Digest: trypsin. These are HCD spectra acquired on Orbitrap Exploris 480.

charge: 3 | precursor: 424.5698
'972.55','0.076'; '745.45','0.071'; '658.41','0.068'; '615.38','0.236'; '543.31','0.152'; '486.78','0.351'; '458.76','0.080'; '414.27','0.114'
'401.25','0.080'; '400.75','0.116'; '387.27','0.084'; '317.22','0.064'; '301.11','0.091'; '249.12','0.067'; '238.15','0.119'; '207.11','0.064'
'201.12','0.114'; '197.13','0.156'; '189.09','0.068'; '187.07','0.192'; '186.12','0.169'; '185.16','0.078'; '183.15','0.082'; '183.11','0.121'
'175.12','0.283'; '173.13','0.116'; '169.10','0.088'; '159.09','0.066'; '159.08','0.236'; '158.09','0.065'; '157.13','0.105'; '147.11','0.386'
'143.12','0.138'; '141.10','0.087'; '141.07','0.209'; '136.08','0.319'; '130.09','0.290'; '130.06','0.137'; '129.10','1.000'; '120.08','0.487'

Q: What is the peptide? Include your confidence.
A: GEIGDGKDILVR
Confidence in the match: high

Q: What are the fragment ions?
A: 158.09 = y1-NH3, 159.08 = a2, 175.12 = y1, 187.07 = b2, 387.27 = y3, 400.75 = y7(2+), 486.78 = y9(2+), 543.31 = y10(2+), 615.38 = y5, 972.55 = y9